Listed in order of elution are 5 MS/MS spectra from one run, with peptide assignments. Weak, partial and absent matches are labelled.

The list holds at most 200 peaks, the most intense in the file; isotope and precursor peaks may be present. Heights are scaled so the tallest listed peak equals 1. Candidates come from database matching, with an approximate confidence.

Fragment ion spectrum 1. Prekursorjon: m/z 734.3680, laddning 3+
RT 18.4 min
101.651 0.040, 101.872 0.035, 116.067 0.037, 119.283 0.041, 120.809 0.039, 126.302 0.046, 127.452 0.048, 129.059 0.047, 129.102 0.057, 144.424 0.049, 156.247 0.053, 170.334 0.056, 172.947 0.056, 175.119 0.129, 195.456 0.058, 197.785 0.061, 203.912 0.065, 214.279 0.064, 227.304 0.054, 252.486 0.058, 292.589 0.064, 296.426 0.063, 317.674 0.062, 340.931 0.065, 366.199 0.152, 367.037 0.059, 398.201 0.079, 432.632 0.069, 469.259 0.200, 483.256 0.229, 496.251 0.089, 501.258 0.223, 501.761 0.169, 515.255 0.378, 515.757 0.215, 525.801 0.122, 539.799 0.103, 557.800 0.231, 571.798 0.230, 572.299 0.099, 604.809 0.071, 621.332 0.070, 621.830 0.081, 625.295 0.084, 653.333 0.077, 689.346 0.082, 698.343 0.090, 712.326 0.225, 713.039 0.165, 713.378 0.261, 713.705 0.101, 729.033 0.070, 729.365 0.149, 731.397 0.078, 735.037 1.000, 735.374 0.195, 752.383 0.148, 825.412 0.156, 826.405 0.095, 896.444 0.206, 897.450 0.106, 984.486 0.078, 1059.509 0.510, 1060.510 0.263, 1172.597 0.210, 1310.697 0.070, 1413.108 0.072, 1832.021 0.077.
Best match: KRHEM(+15.99)PPHIYAISESAYR
ID confidence: very high, 98%
Next best: none found
Labelled peaks:
1059.509 → y9
515.255 → b8^2
1060.510 → y9+i
713.378 → precursor-CH4SO^3+i
571.798 → b9^2
712.326 → y6
515.757 → b8^2+i
1172.597 → y10
896.444 → y8
713.039 → precursor-CH4SO^3
825.412 → y7
752.383 → y13^2
175.119 → y1
897.450 → y8+i
572.299 → b9^2+i
698.343 → b5
496.251 → y4
625.295 → y5
398.201 → b6^2
731.397 → b6-CH4SO
653.333 → b10^2

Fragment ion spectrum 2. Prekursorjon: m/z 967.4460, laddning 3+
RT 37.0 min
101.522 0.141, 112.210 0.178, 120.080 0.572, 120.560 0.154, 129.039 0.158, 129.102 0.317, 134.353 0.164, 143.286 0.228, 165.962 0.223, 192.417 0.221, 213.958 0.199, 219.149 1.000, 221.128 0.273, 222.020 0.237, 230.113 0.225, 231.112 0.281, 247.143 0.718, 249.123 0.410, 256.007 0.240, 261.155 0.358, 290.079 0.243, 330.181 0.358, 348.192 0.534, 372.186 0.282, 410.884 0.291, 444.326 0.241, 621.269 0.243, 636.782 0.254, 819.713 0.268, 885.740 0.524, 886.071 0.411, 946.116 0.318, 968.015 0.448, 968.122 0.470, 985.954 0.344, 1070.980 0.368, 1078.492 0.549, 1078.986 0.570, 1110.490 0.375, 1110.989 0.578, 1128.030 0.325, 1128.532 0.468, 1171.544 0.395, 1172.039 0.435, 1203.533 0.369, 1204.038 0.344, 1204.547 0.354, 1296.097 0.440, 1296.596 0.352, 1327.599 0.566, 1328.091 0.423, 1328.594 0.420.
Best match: VFTFSVGQHNYDRGPIQWM(+15.99)AC(+57.02)ENK
ID confidence: high, 90%
Next best: none found
Labelled peaks:
219.149 → a2
247.143 → b2
1110.989 → y18^2+i
120.080 → imm(F)
1078.986 → y18-CH4SO^2+i
1327.599 → y22^2
1078.492 → y18-CH4SO^2
348.192 → b3
1172.039 → y20-CH4SO^2+i
1328.091 → y22^2+i
1328.594 → y22^2+2i
1171.544 → y20-CH4SO^2
1110.490 → y18^2
1203.533 → y20^2
330.181 → b3-H2O
261.155 → y2
1204.547 → y20^2+2i
1204.038 → y20^2+i
946.116 → precursor-CH4SO^3
129.102 → y1-H2O
372.186 → y3-H2O
621.269 → y5

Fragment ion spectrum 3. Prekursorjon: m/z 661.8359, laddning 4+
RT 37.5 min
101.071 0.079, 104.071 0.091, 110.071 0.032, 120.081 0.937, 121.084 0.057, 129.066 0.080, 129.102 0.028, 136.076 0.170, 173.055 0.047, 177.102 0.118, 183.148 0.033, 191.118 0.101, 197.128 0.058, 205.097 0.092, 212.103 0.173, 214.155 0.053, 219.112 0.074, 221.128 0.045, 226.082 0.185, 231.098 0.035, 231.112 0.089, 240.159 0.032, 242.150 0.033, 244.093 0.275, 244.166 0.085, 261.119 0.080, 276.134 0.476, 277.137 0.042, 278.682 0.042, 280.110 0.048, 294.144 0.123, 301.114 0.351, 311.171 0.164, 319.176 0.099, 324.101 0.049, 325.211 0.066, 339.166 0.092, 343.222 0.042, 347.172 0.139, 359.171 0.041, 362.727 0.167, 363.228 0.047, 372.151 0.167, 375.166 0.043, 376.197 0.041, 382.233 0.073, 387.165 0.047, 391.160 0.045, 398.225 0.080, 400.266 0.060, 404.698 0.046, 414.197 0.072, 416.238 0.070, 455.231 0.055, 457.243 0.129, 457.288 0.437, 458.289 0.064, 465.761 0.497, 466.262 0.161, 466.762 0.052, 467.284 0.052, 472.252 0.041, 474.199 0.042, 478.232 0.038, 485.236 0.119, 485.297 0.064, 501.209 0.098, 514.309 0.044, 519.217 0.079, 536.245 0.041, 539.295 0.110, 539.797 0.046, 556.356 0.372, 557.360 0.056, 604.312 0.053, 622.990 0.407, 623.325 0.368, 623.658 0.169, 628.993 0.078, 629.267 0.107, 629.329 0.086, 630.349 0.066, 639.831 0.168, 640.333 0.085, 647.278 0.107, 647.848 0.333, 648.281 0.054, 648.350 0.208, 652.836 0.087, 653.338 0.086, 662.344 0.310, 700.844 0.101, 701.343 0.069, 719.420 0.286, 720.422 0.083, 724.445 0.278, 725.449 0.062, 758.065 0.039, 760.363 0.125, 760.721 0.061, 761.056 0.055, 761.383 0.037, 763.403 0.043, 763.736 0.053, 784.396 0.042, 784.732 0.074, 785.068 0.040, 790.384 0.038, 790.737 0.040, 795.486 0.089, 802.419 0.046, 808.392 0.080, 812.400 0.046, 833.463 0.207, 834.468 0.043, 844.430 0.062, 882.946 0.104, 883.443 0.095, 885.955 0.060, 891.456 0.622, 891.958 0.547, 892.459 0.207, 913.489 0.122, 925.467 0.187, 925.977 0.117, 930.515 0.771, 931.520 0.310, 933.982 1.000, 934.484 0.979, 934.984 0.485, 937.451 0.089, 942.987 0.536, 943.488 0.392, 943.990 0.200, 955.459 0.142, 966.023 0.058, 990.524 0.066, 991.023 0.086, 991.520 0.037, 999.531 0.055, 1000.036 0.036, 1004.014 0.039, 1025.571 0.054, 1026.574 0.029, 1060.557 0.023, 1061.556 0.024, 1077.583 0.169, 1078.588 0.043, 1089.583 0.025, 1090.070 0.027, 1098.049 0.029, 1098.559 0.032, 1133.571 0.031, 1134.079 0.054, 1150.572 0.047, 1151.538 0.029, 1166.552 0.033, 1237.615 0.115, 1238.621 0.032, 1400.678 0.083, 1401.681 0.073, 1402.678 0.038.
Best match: NGEKMSINAEEVVVGDLVEVKGGDR
ID confidence: high, 90%
Next best: none found
Labelled peaks:
933.982 → b18-H2O^2
934.484 → b18-H2O^2+i
942.987 → b18^2
934.984 → b18-H2O^2+2i
943.488 → b18^2+i
301.114 → b3
943.990 → b18^2+2i
347.172 → y3
760.363 → b7
647.278 → b6
629.267 → b6-H2O
991.023 → y19-H2O^2+i
629.329 → y18^3+i
628.993 → y18^3
990.524 → y19-H2O^2
885.955 → y17^2
999.531 → y19^2
648.281 → b6+i
387.165 → y4-NH3
991.520 → y19-H2O^2+2i
1000.036 → y19^2+i

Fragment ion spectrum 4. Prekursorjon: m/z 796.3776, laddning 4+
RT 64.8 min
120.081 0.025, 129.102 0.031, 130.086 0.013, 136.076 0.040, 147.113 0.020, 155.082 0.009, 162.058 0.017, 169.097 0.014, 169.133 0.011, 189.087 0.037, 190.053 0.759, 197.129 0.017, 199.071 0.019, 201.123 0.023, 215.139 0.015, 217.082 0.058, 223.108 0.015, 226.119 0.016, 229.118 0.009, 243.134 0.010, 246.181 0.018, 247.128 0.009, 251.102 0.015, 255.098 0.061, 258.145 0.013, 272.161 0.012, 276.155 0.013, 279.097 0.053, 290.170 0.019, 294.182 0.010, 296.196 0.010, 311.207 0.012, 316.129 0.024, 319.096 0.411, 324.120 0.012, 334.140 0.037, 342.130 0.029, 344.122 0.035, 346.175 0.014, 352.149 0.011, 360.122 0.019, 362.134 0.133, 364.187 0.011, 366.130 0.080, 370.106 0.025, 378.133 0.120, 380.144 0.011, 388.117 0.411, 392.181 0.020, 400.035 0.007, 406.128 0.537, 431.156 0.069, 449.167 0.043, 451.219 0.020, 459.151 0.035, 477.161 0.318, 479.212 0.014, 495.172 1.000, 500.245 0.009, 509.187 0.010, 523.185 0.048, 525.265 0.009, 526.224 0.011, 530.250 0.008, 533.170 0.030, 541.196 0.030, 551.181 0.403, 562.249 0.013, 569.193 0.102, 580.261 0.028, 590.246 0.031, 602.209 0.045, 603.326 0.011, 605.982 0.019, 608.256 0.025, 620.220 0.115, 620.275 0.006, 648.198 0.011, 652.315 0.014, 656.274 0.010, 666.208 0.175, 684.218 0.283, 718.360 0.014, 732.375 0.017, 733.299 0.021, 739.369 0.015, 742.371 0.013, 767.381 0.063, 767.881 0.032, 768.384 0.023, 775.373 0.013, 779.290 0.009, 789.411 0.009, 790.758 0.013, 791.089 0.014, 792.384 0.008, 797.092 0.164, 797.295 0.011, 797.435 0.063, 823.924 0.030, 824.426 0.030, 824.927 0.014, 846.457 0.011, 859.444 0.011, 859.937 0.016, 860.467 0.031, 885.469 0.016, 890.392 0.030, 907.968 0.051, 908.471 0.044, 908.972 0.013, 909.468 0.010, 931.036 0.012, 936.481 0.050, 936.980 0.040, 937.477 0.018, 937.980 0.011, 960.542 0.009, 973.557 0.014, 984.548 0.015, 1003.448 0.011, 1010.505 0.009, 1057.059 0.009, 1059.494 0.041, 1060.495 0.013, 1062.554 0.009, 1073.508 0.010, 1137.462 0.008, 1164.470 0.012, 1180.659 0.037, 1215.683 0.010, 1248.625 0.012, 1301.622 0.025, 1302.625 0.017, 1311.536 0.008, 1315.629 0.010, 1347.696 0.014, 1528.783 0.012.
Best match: FGRELGDDC(+57.02)NFGPALGEVGEAMRELSEVK
ID confidence: high, 90%
Next best: none found
Labelled peaks:
767.381 → y14^2
907.968 → y17^2
936.481 → y18^2
908.471 → y17^2+i
936.980 → y18^2+i
767.881 → y14^2+i
129.102 → y1-H2O
823.924 → y15^2
824.426 → y15^2+i
890.392 → b8
120.081 → imm(F)
768.384 → y14^2+2i
147.113 → y1
246.181 → y2
937.477 → y18^2+2i
1347.696 → y12
824.927 → y15^2+2i
775.373 → b7
908.972 → y17^2+2i
130.086 → y1-NH3
1248.625 → y11
1164.470 → b10
603.326 → b5
859.444 → y16^2
937.980 → y18^2+3i
656.274 → b11^2
909.468 → y17^2+3i
1062.554 → y9
1311.536 → b11

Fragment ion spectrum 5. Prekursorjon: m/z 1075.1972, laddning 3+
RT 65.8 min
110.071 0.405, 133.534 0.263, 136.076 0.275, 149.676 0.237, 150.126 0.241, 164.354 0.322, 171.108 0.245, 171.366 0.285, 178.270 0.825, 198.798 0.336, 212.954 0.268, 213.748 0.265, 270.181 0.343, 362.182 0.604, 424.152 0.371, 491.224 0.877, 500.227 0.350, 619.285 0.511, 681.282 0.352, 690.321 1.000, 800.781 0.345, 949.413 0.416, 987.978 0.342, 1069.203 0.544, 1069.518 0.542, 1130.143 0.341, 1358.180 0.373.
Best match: (-17.03)-QLHEQAMQFGQLLTHLDTTQQM(+15.99)IANSLK
ID confidence: low, 60%
Next best: something else - low, 40%
Labelled peaks:
690.321 → b6
491.224 → b4
362.182 → b3
1069.203 → precursor-H2O^3
1069.518 → precursor-NH3^3
619.285 → b5
949.413 → b8
110.071 → imm(H)
1358.180 → y24-H2O^2

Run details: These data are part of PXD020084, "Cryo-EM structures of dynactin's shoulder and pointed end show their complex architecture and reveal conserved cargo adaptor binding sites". The biological material was derived from Homo sapiens. Structural study of the dynactin complex combining cryo-EM with crosslinking mass spectrometry to build models of the shoulder and pointed end. Purified dynactin was crosslinked with BS3, digested, and crosslinked peptides were enriched by strong cation exchange and size exclusion chromatography fractionation before LC-MS/MS; crosslinks support subunit assignment. Purified dynactin crosslinked with BS3, acetone precipitated, reduced, alkylated, Lys-C/trypsin digested; crosslinks enriched by SCX or peptide SEC fractionation; nanoLC on 50 cm EASY-Spray column, Orbitrap Fusion Lumos data-dependent acquisition. Sample conditions: run type: fraction series; material: purified dynactin complex from brain; treatment: BS3 crosslinking; dose: 1.5 mM BS3; time: 2 hours crosslinking at 4 °C; extract: peptide size exclusion crosslink enrichment; fraction: SEC fraction 10. Peptides were produced with trypsin as the protease. Instrument: Orbitrap Fusion Lumos.